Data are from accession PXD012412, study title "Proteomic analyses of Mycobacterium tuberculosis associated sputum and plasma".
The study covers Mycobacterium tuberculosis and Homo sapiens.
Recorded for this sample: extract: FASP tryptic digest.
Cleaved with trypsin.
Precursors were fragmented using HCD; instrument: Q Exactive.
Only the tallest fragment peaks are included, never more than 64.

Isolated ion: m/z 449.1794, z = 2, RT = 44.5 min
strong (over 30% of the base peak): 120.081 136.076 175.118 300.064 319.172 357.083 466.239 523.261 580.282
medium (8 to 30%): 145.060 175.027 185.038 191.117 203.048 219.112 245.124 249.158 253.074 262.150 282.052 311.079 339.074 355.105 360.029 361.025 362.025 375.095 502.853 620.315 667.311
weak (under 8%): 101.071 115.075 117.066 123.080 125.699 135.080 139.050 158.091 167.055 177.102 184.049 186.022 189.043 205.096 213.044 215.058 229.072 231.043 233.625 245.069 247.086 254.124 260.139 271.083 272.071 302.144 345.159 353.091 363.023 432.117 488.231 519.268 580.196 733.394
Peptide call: C[Pyro-carbamidomethyl]SSGGFGSR (confidence 0.75); alternatively none of these (confidence 0.25)
Neutral mass: 896.344 Da
Explained peaks: 319.172 = y3, 523.261 = y5, 580.282 = y6, 466.239 = y4, 120.081 = immonium F, 175.118 = y1, 300.064 = b3-H2O, 357.083 = b4-H2O, 375.095 = b4, 203.048 = a2, 667.311 = y7, 145.060 = SG internal, 245.124 = y2-NH3, 262.150 = y2, 432.117 = b5, 177.102 = GF-CO internal, 302.144 = y3-NH3, 158.091 = y1-NH3, 231.043 = b2, 233.625 = y4++, 205.096 = GF internal, 117.066 = SG-CO internal